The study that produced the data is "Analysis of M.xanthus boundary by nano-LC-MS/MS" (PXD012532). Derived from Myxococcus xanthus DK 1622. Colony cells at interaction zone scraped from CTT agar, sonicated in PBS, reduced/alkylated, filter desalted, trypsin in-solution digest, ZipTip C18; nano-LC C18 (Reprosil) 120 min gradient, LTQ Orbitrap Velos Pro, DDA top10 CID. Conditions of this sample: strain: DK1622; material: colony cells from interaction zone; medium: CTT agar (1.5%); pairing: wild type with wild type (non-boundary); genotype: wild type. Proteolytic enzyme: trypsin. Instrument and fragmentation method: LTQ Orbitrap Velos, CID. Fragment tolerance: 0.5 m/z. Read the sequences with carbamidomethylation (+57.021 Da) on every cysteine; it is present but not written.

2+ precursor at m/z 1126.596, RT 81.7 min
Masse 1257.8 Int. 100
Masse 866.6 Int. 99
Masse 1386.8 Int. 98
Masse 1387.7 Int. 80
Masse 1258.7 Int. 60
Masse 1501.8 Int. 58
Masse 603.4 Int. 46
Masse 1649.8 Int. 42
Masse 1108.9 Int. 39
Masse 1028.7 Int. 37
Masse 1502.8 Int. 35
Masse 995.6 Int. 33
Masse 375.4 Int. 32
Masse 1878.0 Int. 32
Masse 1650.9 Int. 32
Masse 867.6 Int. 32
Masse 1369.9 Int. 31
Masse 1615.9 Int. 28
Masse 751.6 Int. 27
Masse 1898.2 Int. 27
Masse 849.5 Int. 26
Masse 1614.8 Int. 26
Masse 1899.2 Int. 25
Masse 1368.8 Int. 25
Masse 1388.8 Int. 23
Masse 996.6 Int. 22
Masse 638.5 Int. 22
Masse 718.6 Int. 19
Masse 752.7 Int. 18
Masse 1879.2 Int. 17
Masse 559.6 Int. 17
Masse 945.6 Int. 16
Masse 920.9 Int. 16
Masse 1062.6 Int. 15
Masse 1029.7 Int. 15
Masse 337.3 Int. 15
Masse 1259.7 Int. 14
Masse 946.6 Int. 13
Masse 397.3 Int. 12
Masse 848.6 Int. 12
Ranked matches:
* KPEGLLLDEPTNNLDIDSIR [secure, 99%]
PTMs: none; Calculated monoisotopic mass: 2251.1696 Da; Bond coverage: 10 of 19; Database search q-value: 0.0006; Source protein: Probable ATP-binding protein YbiT (MXAN_4586, Q1D3L9); Measured neutral mass: 2251.177 Da
Fragment assignments: y3 375.4; y5 603.4; y6 718.6; y8 945.6; y11 1257.8; y12 1386.8; y13 1501.8; y14 1614.8; y17 1898.2; y19++ 1062.6; b6 638.5; b7 751.6; b8 866.6; b9 995.6; b15 1649.8; b17 1878.0; y12-H2O 1368.8; b3-H2O 337.3; b8-H2O 848.6; b8-NH3 849.5; b8 isotope 867.6; y8 isotope 946.6; b9 isotope 996.6; y11 isotope 1258.7; y12 isotope 1387.7; y13 isotope 1502.8; y14 isotope 1615.9; b15 isotope 1650.9; b17 isotope 1879.2; y17 isotope 1899.2